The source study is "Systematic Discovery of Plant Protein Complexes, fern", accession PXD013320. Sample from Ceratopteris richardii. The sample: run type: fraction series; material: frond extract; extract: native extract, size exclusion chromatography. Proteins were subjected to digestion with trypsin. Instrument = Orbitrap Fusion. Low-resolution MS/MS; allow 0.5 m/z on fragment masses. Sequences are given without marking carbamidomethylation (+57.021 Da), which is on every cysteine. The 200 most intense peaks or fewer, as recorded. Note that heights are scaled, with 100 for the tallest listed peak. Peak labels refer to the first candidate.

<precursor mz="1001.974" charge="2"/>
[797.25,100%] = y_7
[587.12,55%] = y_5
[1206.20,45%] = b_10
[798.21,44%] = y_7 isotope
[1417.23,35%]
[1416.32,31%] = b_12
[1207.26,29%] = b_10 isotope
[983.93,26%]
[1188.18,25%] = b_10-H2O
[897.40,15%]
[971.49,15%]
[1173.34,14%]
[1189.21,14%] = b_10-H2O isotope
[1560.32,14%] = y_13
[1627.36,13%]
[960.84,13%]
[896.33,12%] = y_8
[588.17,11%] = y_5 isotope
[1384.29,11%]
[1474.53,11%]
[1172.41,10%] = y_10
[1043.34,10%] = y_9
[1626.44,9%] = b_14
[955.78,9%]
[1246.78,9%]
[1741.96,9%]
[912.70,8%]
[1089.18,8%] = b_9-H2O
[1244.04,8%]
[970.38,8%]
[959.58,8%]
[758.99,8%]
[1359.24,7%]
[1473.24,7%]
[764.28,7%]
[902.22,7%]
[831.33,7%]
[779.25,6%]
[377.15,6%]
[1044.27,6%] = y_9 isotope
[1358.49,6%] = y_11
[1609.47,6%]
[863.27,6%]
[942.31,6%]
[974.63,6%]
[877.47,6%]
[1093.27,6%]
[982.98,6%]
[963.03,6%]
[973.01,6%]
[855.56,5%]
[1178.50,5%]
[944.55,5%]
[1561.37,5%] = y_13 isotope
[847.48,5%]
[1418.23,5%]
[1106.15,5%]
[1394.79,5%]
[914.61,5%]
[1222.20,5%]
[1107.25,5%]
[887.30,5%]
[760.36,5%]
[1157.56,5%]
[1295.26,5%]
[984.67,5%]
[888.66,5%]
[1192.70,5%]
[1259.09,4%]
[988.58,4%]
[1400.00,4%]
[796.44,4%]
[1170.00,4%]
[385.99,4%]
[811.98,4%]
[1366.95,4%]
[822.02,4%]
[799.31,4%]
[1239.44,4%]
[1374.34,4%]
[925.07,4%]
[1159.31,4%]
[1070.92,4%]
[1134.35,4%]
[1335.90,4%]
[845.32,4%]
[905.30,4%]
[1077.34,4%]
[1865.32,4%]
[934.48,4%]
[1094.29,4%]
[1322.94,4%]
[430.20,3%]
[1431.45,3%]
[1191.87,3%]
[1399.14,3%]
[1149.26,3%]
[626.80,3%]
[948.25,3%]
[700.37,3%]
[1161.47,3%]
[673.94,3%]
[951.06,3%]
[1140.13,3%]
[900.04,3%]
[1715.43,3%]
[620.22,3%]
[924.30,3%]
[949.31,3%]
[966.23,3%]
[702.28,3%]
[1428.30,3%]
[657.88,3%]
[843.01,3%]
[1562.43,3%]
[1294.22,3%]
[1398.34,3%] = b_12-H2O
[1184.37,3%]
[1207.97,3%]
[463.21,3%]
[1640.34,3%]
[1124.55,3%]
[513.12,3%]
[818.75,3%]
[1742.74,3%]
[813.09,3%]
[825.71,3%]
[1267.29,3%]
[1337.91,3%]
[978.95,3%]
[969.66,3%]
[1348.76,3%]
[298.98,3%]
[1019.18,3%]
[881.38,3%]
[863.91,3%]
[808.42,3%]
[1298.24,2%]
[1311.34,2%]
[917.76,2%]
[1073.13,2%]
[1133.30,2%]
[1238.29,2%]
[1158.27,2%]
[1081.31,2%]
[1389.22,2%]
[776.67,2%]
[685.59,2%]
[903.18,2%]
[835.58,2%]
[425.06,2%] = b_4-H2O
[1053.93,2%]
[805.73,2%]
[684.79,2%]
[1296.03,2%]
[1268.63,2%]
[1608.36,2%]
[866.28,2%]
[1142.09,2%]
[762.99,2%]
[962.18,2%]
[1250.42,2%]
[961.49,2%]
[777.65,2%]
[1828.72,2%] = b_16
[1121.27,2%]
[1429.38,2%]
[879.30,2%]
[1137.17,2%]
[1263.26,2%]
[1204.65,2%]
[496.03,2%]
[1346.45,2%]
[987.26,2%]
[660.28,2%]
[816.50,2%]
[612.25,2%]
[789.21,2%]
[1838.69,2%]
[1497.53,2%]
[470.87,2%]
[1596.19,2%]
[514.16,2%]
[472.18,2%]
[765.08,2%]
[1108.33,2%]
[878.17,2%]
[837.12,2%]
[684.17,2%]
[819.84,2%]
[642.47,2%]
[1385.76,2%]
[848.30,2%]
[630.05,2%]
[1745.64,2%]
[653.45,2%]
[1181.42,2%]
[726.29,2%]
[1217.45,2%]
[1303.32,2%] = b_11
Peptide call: EEALSDWEM[+15.9949]VPLPIDSR [almost certain]
Molecular formula: C87H135N21O31S
Theoretical neutral mass: 2001.9354 Da
Share of listed intensity explained: 37%
Bonds covered: 10 of 16
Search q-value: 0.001
Protein match: Photosystem II stability/assembly factor (KP509_10G037400, A0A8T2U0Z2)
Location: 85-101
Species: Ceratopteris richardii
Specificity: one end was not made by the enzyme
Stretches of unproven order: E1-L4, S5-D6, P13-I14, D15-S16